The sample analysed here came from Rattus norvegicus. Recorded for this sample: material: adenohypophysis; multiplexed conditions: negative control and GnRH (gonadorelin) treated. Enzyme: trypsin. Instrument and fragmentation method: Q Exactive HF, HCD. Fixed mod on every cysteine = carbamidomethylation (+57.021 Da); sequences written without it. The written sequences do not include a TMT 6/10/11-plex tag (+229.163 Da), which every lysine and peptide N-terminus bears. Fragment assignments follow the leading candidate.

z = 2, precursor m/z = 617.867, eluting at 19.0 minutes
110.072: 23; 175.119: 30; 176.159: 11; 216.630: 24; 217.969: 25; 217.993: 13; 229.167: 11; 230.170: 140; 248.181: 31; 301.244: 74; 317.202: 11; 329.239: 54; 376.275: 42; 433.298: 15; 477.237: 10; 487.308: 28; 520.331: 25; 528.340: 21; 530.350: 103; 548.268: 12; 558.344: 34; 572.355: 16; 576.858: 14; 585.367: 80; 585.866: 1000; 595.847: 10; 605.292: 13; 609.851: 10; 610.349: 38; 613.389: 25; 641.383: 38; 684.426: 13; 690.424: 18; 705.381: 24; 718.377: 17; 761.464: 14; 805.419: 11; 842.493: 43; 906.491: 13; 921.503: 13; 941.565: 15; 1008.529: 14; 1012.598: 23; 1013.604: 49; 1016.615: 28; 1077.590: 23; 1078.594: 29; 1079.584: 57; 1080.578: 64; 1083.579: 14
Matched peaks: 376.275 -> y_1 +K | 433.298 -> y_2 +G | 530.350 -> y_3 +P | 906.491 -> y_7 | 329.239 -> b_1 +V | 487.308 -> b_3 +GT | 558.344 -> b_4 +A | 705.381 -> b_5 +M[+15.9949] | 613.389 -> y_4-64 | 684.426 -> y_5-64 | 842.493 -> y_7-64 | 641.383 -> b_5-64 | 301.244 -> a_1 | 585.866 -> precursor-64^2 | 230.170 -> whole tag
Best hit: VGTAM[+15.9949]PGK
Estimated probability: 99%
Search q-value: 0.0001
Taxon: Rattus norvegicus
Observed mass: 1233.719 Da
Stretches of unproven order: G2-T3